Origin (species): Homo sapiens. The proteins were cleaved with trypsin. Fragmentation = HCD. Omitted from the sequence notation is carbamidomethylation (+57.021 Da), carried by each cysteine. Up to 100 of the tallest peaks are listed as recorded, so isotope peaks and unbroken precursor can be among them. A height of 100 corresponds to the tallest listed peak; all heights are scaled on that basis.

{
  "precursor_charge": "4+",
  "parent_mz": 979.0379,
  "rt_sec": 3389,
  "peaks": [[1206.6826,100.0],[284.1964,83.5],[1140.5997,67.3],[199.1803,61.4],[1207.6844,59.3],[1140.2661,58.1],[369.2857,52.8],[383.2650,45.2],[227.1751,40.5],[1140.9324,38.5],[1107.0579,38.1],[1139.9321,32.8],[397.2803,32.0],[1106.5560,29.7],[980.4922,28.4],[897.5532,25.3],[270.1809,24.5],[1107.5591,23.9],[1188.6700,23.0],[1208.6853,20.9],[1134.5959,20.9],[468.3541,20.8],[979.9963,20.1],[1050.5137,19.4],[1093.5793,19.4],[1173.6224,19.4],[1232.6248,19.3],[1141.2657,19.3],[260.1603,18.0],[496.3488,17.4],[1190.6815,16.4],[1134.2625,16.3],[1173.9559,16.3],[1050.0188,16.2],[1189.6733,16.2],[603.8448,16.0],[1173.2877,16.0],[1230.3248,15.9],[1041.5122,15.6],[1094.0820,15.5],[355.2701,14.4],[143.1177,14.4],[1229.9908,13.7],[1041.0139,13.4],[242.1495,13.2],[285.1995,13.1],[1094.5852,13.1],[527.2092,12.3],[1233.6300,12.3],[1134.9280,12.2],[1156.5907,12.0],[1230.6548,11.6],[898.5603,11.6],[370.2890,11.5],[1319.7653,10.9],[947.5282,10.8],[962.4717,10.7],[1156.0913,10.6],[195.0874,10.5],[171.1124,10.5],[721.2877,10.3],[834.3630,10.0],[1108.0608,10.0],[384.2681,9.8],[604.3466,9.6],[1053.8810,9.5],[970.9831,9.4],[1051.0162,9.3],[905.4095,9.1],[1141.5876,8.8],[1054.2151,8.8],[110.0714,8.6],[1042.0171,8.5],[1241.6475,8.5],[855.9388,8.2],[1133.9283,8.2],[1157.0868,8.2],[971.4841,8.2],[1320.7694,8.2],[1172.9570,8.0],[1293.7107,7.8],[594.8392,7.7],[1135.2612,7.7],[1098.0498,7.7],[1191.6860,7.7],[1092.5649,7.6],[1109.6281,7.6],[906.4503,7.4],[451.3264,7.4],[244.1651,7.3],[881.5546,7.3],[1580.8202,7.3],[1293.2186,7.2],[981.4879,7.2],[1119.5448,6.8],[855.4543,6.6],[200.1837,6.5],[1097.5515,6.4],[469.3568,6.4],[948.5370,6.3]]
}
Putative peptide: LLGIVPEANDGHLATLLPMLHTESALPPDGRPTLLP[Oxidation]K, probability 0.98
Monoisotopic mass: 3912.1183 Da | Mass error: +1.1 ppm | Cleavages seen: 10 of 36 | From protein: Ectonucleotide pyrophosphatase/phosphodiesterase family member 7 (ENPP7, Q6UWV6) | Organism: Homo sapiens | Precursor neutral mass: 3912.122 Da
Peak identities:
mz,ion
110.0714,Imm-H
143.1177,int LG-CO
171.1124,int LG
195.0874,int GH
199.1803,a2
200.1837,a2 13C
227.1751,b2
242.1495,y2-H2O
260.1603,y2
270.1809,int GIV
284.1964,b3
285.1995,b3 13C
369.2857,a4
370.2890,a4 13C
383.2650,int LGIV
384.2681,int LGIV 13C
397.2803,b4
468.3541,a5
469.3568,a5 13C
496.3488,b5
527.2092,int PEAND
594.8392,y11-H2O(2+)
603.8448,y11(2+)
604.3466,y11(2+) 13C
897.5532,y8
898.5603,y8 13C
1093.5793,y20(2+)
1094.0820,y20(2+) 13C
1094.5852,y20(2+) 13C2
1109.6281,y10
1139.9321,y32(3+)
1140.2661,y32(3+) 13C
1140.5997,y32(3+) 13C2
1140.9324,y32(3+) 13C3
1172.9570,y33(3+)
1173.2877,y33(3+) 13C
1173.6224,y33(3+) 13C2
1173.9559,y33(3+) 13C3
1188.6700,y11-H2O
1189.6733,y11-H2O 13C
1190.6815,y11-H2O 13C2
1191.6860,y11-H2O 13C3
1206.6826,y11
1207.6844,y11 13C
1208.6853,y11 13C2
1319.7653,y12
1320.7694,y12 13C